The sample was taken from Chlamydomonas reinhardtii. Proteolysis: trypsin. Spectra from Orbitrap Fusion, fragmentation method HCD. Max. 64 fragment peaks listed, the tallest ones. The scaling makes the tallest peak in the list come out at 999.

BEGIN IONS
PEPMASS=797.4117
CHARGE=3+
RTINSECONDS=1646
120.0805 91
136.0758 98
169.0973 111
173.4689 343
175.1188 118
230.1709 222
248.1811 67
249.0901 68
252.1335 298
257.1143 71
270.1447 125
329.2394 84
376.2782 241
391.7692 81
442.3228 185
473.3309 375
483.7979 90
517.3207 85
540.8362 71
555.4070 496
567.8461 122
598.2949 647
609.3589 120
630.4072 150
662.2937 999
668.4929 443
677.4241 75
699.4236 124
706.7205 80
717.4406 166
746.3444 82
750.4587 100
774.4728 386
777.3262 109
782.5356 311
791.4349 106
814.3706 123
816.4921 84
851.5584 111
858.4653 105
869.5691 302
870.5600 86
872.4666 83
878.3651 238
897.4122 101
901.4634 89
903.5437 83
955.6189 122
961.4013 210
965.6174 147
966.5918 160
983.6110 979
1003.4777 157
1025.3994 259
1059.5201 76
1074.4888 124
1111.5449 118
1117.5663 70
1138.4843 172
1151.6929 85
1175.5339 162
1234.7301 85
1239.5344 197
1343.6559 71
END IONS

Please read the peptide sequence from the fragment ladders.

For the precursor at m/z 797.4117 in charge state 3+, the neutral mass is 2389.213 Da.

y series, C-terminal end first, starting from the mass of water plus a proton (19.018):
y1 175.1188: +156.1010 = R
y 662.2937: +487.1749 = a stretch that the mass alone does not identify
y 777.3262: +115.0325 = D
y 878.3651: +101.0389 = T
y 1025.3994: +147.0343 = M(+15.99)
y 1138.4843: +113.0849 = L/I
y 1239.5344: +101.0501 = T
Whole peptide (MH+) minus the last y ion: 1150.69 = a stretch that the mass alone does not identify

b ions in order from the N-terminus, measured from a proton (1.007):
b1 329.2394: +328.2321 = V with the terminal +229.16
b2 442.3228: +113.0834 = L/I
b3 555.4070: +113.0842 = L/I
b4 668.4929: +113.0859 = L/I
b5 782.5356: +114.0427 = N
b6 869.5691: +87.0335 = S
b7 983.6110: +114.0419 = N
b9 1151.6929: +168.0819 = possibly A + P

What the steps support is [+229.1629]-VLLLNSN[168.0819 Da]TLM[+15.9949]TD[487.1749 Da]R; they leave the rest open. L = Leu or Ile.

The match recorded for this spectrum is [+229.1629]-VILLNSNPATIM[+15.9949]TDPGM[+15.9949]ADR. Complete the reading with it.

- PA: calculated 168.090, observed 168.0819
- PGM[+15.9949]AD: calculated 487.174, observed 487.1749
Its calculated mass is 2389.218 Da, and the precursor gives 2389.213.

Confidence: 99%
Annotated peaks: 169.10 is int. PA | 175.12 is y1 | 230.17 is cleaved tag | 249.09 is int. M[+15.9949]T | 252.13 is int. PAT-H2O | 270.14 is int. PAT | 329.24 is b1 | 442.32 is b2 | 555.41 is b3 | 598.29 is y6-CH4SO | 662.29 is y6 | 668.49 is b4 | 777.33 is y7 | 782.54 is b5 | 814.37 is y8-CH4SO | 851.56 is b6-H2O | 869.57 is b6 | 878.37 is y8 | 955.62 is a7 | 961.40 is y9-CH4SO | 966.59 is b7-NH3 | 983.61 is b7 | 1025.40 is y9 | 1074.49 is y10-CH4SO | 1138.48 is y10 | 1151.69 is b9 | 1175.53 is y11-CH4SO | 1234.73 is b10-H2O | 1239.53 is y11